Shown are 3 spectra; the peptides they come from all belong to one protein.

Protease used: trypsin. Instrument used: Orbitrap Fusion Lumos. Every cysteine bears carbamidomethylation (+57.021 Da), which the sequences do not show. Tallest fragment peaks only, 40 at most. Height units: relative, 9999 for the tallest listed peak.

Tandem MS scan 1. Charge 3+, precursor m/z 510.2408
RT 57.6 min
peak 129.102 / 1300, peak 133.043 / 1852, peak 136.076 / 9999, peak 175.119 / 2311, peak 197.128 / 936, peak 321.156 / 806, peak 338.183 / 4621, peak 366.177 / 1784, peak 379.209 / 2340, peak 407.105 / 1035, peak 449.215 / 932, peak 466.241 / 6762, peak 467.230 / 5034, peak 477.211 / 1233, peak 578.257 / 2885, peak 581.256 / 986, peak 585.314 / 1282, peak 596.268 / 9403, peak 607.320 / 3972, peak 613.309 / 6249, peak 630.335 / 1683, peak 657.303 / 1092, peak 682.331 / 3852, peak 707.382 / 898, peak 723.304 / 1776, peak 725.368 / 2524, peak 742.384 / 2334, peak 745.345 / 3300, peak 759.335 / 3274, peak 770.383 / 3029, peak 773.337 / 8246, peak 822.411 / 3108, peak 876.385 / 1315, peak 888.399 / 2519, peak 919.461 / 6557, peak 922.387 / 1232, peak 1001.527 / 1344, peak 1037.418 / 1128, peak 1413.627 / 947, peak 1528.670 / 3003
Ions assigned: 136.08: imm. Y, 175.12: y1+, 321.16: y2-NH3+, 338.18: y2+, 366.18: int(HID), 379.21: b3+, 449.22: y3-H2O+, 467.23: y3+, 578.26: y4-H2O+, 596.27: y4+, 607.32: b5+, 742.38: a6+, 759.34: y5+, 770.38: b6+, 922.39: y6+, 1037.42: y7+
Rank 1: LQHIDYYEEYR
Certainty: 99%

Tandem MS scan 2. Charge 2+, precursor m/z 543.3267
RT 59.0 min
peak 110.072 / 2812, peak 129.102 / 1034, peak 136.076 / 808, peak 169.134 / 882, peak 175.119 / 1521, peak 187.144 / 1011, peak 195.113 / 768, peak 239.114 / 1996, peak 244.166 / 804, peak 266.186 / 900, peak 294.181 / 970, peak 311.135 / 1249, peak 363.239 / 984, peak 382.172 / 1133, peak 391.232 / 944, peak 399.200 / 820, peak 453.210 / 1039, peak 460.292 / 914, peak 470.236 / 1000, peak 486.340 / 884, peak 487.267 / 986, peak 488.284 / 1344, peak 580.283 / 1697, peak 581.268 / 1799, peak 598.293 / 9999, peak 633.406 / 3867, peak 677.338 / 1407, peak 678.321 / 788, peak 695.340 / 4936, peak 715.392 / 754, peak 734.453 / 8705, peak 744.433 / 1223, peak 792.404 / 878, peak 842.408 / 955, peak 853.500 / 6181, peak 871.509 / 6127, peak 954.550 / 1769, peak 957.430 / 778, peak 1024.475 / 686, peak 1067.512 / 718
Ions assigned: 110.07: imm. H, 175.12: y1+, 187.14: a2+, 239.11: int(TH), 486.34: y4+, 633.41: y5+, 734.45: y6+, 853.50: y7-H2O+, 871.51: y7+, 954.55: y8-H2O+
Rank 1: LTHTFLVVR
Certainty: 99%

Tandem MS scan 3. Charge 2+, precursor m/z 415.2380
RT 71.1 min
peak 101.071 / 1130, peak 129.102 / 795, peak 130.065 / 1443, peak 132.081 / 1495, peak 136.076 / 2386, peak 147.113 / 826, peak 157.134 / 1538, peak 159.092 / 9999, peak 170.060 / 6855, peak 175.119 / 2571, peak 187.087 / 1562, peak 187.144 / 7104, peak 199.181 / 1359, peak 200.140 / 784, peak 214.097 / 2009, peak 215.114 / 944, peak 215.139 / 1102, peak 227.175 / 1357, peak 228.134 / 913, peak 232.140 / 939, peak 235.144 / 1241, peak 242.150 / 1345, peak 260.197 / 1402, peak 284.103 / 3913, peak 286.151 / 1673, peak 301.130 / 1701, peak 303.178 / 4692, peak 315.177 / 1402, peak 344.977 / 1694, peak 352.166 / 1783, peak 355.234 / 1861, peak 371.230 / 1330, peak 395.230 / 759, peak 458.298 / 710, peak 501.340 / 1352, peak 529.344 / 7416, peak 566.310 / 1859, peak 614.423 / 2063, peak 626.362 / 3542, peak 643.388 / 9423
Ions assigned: 159.09: imm. W, 175.12: y1+, 199.18: int(LL-CO), 200.14: int(NL-CO), 215.11: y2-NH3+, 227.18: int(LL), 228.13: int(NL), 232.14: y2+, 242.15: int(LAG), 284.10: b2-NH3+, 286.15: y3-NH3+, 301.13: b2+, 303.18: y3+, 355.23: int(LLAG), 529.34: y5+, 626.36: y6-NH3+, 643.39: y6+
Rank 1: WNLLAGR
Certainty: 99%

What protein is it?
CASC1 C-terminal domain-containing protein (g.5123, A0A1B6FPG4, Cuerna arida).

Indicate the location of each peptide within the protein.
LTHTFLVVR (192-200), LQHIDYYEEYR (401-411), WNLLAGR (622-628).

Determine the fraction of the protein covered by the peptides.
Coverage 4% (27/723 residues).